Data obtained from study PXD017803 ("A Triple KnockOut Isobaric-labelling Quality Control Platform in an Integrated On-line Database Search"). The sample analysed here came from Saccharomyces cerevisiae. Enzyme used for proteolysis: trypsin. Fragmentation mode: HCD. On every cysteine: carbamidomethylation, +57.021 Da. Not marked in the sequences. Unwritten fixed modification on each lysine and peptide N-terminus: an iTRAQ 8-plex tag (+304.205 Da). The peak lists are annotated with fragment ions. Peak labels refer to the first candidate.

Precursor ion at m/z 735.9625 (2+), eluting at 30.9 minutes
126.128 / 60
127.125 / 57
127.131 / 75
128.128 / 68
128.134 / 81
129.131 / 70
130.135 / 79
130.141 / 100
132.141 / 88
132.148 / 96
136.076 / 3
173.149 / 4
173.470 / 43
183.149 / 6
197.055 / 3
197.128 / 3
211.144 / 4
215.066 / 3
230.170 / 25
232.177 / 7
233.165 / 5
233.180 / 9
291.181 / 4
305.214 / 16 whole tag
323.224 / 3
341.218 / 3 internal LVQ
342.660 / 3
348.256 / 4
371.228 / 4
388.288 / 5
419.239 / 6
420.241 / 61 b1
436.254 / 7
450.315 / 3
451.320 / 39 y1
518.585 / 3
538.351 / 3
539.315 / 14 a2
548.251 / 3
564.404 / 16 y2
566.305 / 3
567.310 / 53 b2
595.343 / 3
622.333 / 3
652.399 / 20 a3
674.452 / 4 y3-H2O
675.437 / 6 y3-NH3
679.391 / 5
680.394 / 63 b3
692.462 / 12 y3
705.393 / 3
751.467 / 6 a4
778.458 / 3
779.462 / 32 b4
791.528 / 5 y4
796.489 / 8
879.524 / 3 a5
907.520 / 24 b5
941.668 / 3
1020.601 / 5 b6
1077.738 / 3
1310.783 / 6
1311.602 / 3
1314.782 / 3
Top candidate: DFLVQIK
Probability correct: 0.99
Modifications: only the fixed ones
Precursor mass error: +2.5 ppm
Share of listed intensity explained: 28%
Cleavages seen: 6 of 6
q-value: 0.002
Source protein: Exportin-1 (CRM1, P30822)
Position in protein: 1034-1040
Neutral mass: 1469.910 Da